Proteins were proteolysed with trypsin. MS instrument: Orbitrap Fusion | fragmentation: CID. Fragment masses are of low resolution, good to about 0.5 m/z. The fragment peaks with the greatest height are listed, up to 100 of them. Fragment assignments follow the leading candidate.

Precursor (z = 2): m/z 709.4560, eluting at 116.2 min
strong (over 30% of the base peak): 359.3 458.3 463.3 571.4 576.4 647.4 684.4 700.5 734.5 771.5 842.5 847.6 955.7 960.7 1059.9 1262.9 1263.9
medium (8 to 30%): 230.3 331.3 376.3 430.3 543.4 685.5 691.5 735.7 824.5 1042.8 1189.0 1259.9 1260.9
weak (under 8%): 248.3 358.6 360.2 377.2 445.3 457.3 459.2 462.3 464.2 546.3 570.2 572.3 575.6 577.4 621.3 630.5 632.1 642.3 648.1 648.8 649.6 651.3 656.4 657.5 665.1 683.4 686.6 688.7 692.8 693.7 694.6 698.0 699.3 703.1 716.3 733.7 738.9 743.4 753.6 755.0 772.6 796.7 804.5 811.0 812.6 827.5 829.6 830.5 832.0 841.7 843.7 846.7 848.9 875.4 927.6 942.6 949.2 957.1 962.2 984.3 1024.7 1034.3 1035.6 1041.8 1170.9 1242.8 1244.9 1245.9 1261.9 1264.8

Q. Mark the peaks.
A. 376.3 y1 | 463.3 y2 | 576.4 y3 | 647.4 y4 | 734.5 y5 | 847.6 y6 | 960.7 y7 | 359.3 b1 | 458.3 b2 | 571.4 b3 | 684.4 b4 | 771.5 b5 | 842.5 b6 | 955.7 b7 | 445.3 y2-18 | 630.5 y4-17 | 829.6 y6-18 | 942.6 y7-18 | 753.6 b5-18 | 824.5 b6-18 | 1024.7 b8-18 | 331.3 a1 | 430.3 a2 | 543.4 a3 | 656.4 a4 | 1042.8 b8 or y8-17 | 700.5 prec-18(2+) | 360.2 b1 13C | 377.2 y1 13C | 459.2 b2 13C | 464.2 y2 13C | 572.3 b3 13C | 577.4 y3 13C | 685.5 b4 13C | 735.7 y5 13C | 772.6 b5 13C | 843.7 b6 13C

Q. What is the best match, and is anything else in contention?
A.
* (tmt)-EVLLSALSK(tmt) (prob. 99%)

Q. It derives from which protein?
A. V-type proton ATPase subunit H (PAPYR_4911, A0ABQ8UIR4), residues 69 to 77.

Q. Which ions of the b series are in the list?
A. b1, b2, b3, b4, b5, b6 and b7.

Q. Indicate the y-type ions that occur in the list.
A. y1, y2, y3, y4, y5, y6 and y7.

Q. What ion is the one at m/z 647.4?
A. m/z 647.4 is y4: the last 4 residues (ALSK), charge 1+.